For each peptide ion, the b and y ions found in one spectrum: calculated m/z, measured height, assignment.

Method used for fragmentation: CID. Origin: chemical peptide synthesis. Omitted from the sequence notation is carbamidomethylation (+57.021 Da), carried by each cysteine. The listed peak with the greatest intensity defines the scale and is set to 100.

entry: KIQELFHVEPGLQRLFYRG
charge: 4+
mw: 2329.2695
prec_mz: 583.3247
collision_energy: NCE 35
masses: [1434.785, 1391.768, 1335.717, 1278.684, 1206.674, 1124.610, 1109.621, 1101.595, 1052.600, 1050.075, 1045.052, 995.567, 981.023, 968.544, 939.516, 916.502, 896.499, 859.960, 838.468, 811.457, 786.426, 760.417, 759.440, 752.420, 717.896, 700.386, 697.037, 696.388, 668.362, 655.356, 639.846, 612.372, 603.841, 573.642, 562.809, 559.314, 555.314, 542.272, 507.280, 499.287, 498.287, 478.933, 470.262, 464.594, 445.910, 426.900, 406.232, 395.204, 380.224, 375.541, 370.545, 370.245, 351.538, 332.527, 328.182, 306.689, 299.504, 271.640, 271.157, 250.147, 242.186, 232.140, 198.106, 185.626]
heights: [1, 1, 1, 1, 1, 1, 1, 1, 1, 1, 1, 1, 17, 1, 1, 11, 7, 24, 1, 5, 43, 12, 23, 2, 65, 4, 13, 2, 45, 9, 2, 7, 100, 2, 15, 6, 13, 3, 2, 14, 6, 1, 4, 1, 1, 7, 1, 15, 1, 1, 2, 2, 1, 1, 1, 1, 1, 1, 1, 1, 4, 1, 1, 1]
label: ["y12", "b12", "y11", "b11", "y10", "b9", "y9", "y18²⁺", "y8", "b17²⁺", "y17²⁺", "b8", "y16²⁺", "b16²⁺", "y7", "y15²⁺", "b7", "y14²⁺", "b14²⁺", "y6", "y13²⁺", "b13²⁺", "b6", "b18³⁺", "y12²⁺", "b17³⁺", "y17³⁺", "b12²⁺", "y11²⁺", "y5", "b11²⁺", "b5", "y10²⁺", "y14³⁺", "b9²⁺", "b14³⁺", "y9²⁺", "y4", "b13³⁺", "b4", "b8²⁺", "y12³⁺", "y7²⁺", "b12³⁺", "y11³⁺", "b11³⁺", "y6²⁺", "y3", "b6²⁺", "b9³⁺", "y9³⁺", "b3", "y8³⁺", "b8³⁺", "y5²⁺", "b5²⁺", "b7³⁺", "y4²⁺", "y6³⁺", "b4²⁺", "b2", "y2", "y3²⁺", "b3²⁺"]

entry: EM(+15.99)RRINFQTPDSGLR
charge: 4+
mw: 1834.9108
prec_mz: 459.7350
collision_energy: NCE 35
masses: [816.414, 774.865, 746.354, 745.384, 702.838, 702.373, 702.372, 645.325, 644.336, 624.323, 596.798, 589.287, 569.630, 567.781, 547.283, 546.274, 510.759, 497.905, 482.245, 468.894, 468.585, 437.225, 433.186, 432.257, 430.552, 408.711, 398.201, 373.196, 364.519, 351.689, 345.224, 322.672, 321.832, 295.147, 288.203, 277.085, 274.145, 234.795, 217.097, 216.632, 197.101, 175.119, 173.116]
heights: [1, 1, 1, 3, 10, 1, 1, 20, 48, 1, 90, 5, 2, 2, 28, 57, 4, 18, 5, 4, 4, 2, 10, 29, 7, 3, 100, 6, 29, 1, 18, 78, 1, 1, 4, 1, 1, 1, 7, 7, 1, 4, 1]
label: ["b6", "b13²⁺", "b12²⁺", "y7", "b11²⁺", "y12²⁺", "b5", "b10²⁺", "y6", "y11²⁺", "b9²⁺", "b4", "y14³⁺", "y10²⁺", "y5", "b8²⁺", "y9²⁺", "b12³⁺", "b7²⁺", "b11³⁺", "y12³⁺", "y8²⁺", "b3", "y4", "b10³⁺", "b6²⁺", "b9³⁺", "y7²⁺", "b8³⁺", "b5²⁺", "y3", "y6²⁺", "b7³⁺", "b4²⁺", "y2", "b2", "y5²⁺", "b5³⁺", "b3²⁺", "y4²⁺", "b4³⁺", "y1", "y3²⁺"]

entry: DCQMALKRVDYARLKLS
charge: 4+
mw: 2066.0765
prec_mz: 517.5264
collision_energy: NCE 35
masses: [1064.610, 981.524, 896.517, 850.515, 847.380, 832.487, 804.393, 766.967, 731.449, 719.285, 687.451, 654.685, 616.991, 610.859, 609.292, 606.201, 598.014, 574.292, 555.327, 536.598, 535.164, 532.809, 511.647, 502.244, 487.968, 484.564, 483.274, 460.885, 460.313, 450.273, 425.761, 424.194, 407.575, 406.530, 404.123, 355.541, 347.229, 344.229, 308.711, 284.176, 276.065, 229.822, 219.134, 206.143]
heights: [1, 1, 1, 4, 1, 1, 1, 9, 4, 3, 2, 52, 14, 9, 27, 3, 100, 3, 100, 2, 3, 2, 24, 15, 17, 32, 7, 2, 5, 4, 29, 1, 6, 3, 6, 1, 1, 1, 1, 1, 15, 1, 2, 1]
label: ["y9", "b16²⁺", "y15²⁺", "y7", "b7", "y14²⁺", "b13²⁺", "y13²⁺", "y12²⁺", "b6", "y6", "b16³⁺", "b15³⁺", "y10²⁺", "b10²⁺", "b5", "y15³⁺", "b14³⁺", "y14³⁺", "b13³⁺", "b4", "y9²⁺", "y13³⁺", "b8²⁺", "y12³⁺", "b12³⁺", "y8²⁺", "b11³⁺", "y4", "y11³⁺", "y7²⁺", "b7²⁺", "y10³⁺", "b10³⁺", "b3", "y9³⁺", "y3", "y6²⁺", "y5²⁺", "y7³⁺", "b2", "y6³⁺", "y2", "y5³⁺"]

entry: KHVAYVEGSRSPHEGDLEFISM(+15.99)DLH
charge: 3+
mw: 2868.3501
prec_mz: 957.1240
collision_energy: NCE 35
masses: [1991.957, 1985.902, 1749.830, 1742.769, 1655.737, 1634.803, 1577.782, 1558.684, 1448.739, 1421.625, 1371.135, 1357.648, 1311.680, 1302.605, 1301.106, 1292.583, 1253.071, 1235.561, 1217.553, 1214.628, 1170.074, 1136.021, 1127.596, 1126.558, 1120.534, 1086.487, 1070.016, 1021.965, 1007.450, 996.482, 993.455, 971.495, 949.939, 931.961, 884.462, 878.408, 875.419, 828.372, 827.441, 817.905, 789.395, 779.846, 731.339, 724.873, 711.316, 698.398, 656.344, 646.795, 618.284, 618.255, 607.817, 599.330, 564.301, 531.223, 504.229, 486.251, 436.267, 414.224, 384.188, 366.173, 365.230, 269.161, 266.161, 266.115]
heights: [1, 1, 1, 2, 2, 1, 1, 2, 1, 5, 22, 100, 4, 64, 88, 27, 99, 5, 38, 9, 7, 35, 18, 49, 24, 21, 27, 31, 8, 32, 2, 3, 1, 21, 4, 24, 51, 12, 19, 6, 18, 7, 9, 17, 3, 8, 1, 2, 21, 21, 2, 7, 2, 3, 1, 1, 2, 1, 2, 1, 6, 2, 1, 1]
label: ["b18", "y17", "b16", "y15", "y14", "b15", "b14", "y13", "b13", "y12", "y24²⁺", "b24²⁺", "b12", "y23²⁺", "b23²⁺", "y11", "y22²⁺", "y10", "y21²⁺", "b11", "b21²⁺", "y20²⁺", "b10", "b20²⁺", "y9", "y19²⁺", "b19²⁺", "y18²⁺", "y8", "b18²⁺", "y17²⁺", "b9", "y16²⁺", "b17²⁺", "b8", "y7", "b16²⁺", "y14²⁺", "b7", "b15²⁺", "b14²⁺", "y13²⁺", "y6", "b13²⁺", "y12²⁺", "b6", "b12²⁺", "y11²⁺", "y10²⁺", "y5", "b11²⁺", "b5", "b10²⁺", "y4", "y8²⁺", "b9²⁺", "b4", "b7²⁺", "y3", "y6²⁺", "b3", "y2", "b2", "y4²⁺"]

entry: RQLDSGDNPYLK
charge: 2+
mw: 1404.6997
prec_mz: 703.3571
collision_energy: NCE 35
masses: [1259.601, 1249.606, 1146.517, 1121.547, 1008.463, 983.454, 893.436, 886.401, 806.404, 772.358, 749.383, 657.331, 634.356, 630.304, 625.307, 600.310, 573.762, 561.277, 520.313, 513.278, 492.231, 443.704, 423.260, 398.251, 375.195, 329.169, 285.167, 260.197]
heights: [29, 4, 32, 1, 6, 2, 50, 74, 1, 100, 1, 4, 71, 10, 3, 6, 13, 1, 25, 73, 19, 16, 4, 5, 4, 4, 2, 11]
label: ["b11", "y11", "b10", "y10", "y9", "b9", "y8", "b8", "y7", "b7", "y6", "b6", "y5", "b11²⁺", "y11²⁺", "b5", "b10²⁺", "y10²⁺", "y4", "b4", "b9²⁺", "b8²⁺", "y3", "b3", "y6²⁺", "b6²⁺", "b2", "y2"]

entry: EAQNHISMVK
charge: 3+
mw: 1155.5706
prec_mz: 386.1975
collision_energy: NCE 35
masses: [828.440, 780.363, 714.397, 693.331, 580.247, 577.338, 514.271, 478.753, 464.254, 456.206, 443.188, 414.723, 390.685, 377.222, 357.702, 347.169, 290.627, 289.173, 246.181, 232.631, 201.087, 189.114, 147.113, 123.594]
heights: [1, 1, 1, 1, 1, 1, 3, 8, 11, 1, 3, 100, 1, 6, 12, 1, 1, 1, 2, 1, 1, 1, 1, 1]
label: ["y7", "b7", "y6", "b6", "b5", "y5", "y9²⁺", "y8²⁺", "y4", "b8²⁺", "b4", "y7²⁺", "b7²⁺", "y3", "y6²⁺", "b6²⁺", "b5²⁺", "y5²⁺", "y2", "y4²⁺", "b2", "y3²⁺", "y1", "y2²⁺"]

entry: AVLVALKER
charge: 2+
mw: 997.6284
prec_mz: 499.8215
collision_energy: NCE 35
masses: [927.599, 828.530, 824.524, 715.446, 695.481, 616.378, 567.386, 545.341, 464.303, 454.302, 432.257, 414.769, 412.766, 383.265, 358.227, 348.244, 308.692, 304.162, 284.197, 273.174, 175.119, 171.113]
heights: [1, 26, 7, 40, 1, 72, 7, 29, 10, 10, 20, 100, 1, 9, 24, 1, 6, 12, 28, 1, 6, 10]
label: ["y8", "y7", "b8", "y6", "b7", "y5", "b6", "y4", "y8²⁺", "b5", "y3", "y7²⁺", "b8²⁺", "b4", "y6²⁺", "b7²⁺", "y5²⁺", "y2", "b3", "y4²⁺", "y1", "b2"]